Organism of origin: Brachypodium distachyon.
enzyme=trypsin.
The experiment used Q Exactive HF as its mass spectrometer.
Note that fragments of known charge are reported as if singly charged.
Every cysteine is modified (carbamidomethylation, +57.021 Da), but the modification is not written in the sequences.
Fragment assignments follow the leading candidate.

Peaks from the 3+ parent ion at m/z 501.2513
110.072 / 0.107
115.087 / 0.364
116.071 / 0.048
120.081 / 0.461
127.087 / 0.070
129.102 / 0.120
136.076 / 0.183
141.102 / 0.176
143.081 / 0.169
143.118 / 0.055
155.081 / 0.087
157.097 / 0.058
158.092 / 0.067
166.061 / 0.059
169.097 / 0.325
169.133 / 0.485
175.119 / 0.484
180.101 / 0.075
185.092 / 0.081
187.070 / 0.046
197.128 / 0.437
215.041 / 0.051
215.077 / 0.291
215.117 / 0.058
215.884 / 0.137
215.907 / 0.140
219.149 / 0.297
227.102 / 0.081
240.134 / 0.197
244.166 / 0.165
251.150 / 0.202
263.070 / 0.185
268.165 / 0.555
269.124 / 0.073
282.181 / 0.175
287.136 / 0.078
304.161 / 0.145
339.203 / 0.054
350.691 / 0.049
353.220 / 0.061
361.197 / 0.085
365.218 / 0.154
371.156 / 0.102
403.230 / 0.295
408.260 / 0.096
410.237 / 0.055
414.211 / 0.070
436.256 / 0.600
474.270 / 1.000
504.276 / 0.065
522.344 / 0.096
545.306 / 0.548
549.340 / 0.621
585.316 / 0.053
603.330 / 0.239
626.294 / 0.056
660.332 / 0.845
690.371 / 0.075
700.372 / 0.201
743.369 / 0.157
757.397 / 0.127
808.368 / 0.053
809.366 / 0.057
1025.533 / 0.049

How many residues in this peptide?
Its length is 12 residues.

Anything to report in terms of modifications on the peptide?
None to report.

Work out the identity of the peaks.
H immonium 110.072
Y immonium 136.076
y1-NH3 158.092
y1 175.119
b2 251.150
y5++ 350.691
y2 361.197
b3 414.211
y4-H2O 585.316
y4 603.330
y10++ 626.294
y5 700.372
y6 757.397

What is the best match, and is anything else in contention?
IHYETTGPEIWR [confident]

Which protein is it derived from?
Cysteine synthase (LOC100834135, A0A0Q3HC79), residues 278 to 289.

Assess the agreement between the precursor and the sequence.
Calculation gives m/z 501.2527, hence an error of -2.7 ppm.

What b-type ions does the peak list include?
b2 and b3.